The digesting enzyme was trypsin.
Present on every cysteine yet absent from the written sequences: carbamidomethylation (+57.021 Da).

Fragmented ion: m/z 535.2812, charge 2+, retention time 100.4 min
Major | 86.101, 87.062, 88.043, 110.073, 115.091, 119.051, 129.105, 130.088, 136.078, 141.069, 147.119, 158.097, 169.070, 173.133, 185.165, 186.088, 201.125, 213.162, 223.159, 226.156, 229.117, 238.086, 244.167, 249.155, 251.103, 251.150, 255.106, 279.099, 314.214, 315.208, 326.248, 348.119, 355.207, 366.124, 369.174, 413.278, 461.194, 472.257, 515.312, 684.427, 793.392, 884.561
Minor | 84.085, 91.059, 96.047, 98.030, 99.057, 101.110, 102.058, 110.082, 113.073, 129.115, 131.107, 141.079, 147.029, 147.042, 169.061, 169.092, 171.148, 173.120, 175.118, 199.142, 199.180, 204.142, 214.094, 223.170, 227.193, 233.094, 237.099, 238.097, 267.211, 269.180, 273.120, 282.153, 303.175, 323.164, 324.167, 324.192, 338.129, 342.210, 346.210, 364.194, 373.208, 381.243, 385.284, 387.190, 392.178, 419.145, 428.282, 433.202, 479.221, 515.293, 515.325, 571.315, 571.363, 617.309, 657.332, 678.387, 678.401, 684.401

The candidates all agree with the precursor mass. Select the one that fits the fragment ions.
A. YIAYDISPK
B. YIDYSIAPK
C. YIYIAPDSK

B: YIDYSIAPK. The matched b and y ions number 2 for A, 7 for B and 1 for C.

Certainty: 99%
Assigned peaks: y2 at 244.167, immonium Y at 136.078, a2 at 249.155, y2-H2O at 226.156, y3 at 315.208, internal-DYS-H2O at 348.119, internal-DYS at 366.124, y1-NH3 at 130.088, y5 at 515.312, y7 at 793.392, a3 at 364.194, b3 at 392.178, y4 at 428.282, y6 at 678.387